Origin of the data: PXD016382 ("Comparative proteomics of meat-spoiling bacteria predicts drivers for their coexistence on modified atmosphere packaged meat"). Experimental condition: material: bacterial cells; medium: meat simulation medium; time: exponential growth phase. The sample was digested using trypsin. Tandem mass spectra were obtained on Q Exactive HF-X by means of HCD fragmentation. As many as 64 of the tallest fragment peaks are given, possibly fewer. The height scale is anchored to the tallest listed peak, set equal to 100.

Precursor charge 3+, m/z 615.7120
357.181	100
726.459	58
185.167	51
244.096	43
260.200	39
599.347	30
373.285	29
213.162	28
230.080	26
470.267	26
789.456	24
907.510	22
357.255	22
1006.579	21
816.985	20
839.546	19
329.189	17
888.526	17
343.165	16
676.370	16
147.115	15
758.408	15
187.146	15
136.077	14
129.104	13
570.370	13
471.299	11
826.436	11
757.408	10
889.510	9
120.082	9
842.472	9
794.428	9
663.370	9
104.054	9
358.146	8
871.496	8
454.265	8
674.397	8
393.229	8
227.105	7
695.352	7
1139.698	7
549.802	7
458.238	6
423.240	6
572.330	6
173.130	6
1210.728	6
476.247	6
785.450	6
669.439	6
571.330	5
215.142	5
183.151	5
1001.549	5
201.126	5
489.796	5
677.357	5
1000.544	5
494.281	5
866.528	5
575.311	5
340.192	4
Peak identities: y1 147.12, y2 260.20, y3 357.26, y4 471.30, y5 570.37, y6 669.44, y7 726.46, y8 839.55, y11 1139.70, y12 1210.73, y13++ 674.40, y16++ 816.99, y17++ 866.53, b2 213.16, b9 907.51, b10 1006.58, y1-H2O 129.10, b9-H2O 889.51, a2 185.17, int(ALTH) 423.24
Call: IVALTHASNVLGVVNPIK (secure, 99%)
Chemical formula: C84H145N23O23
Calculated monoisotopic mass: 1844.0884 Da
Backbone bonds with an ion: 14 of 17
Organism: Leuconostoc gelidum
Likely co-fragmented peptide: MPEIWIEPGR [z=2] - b3 358.15, y4 458.24, y5 571.33, y6 757.41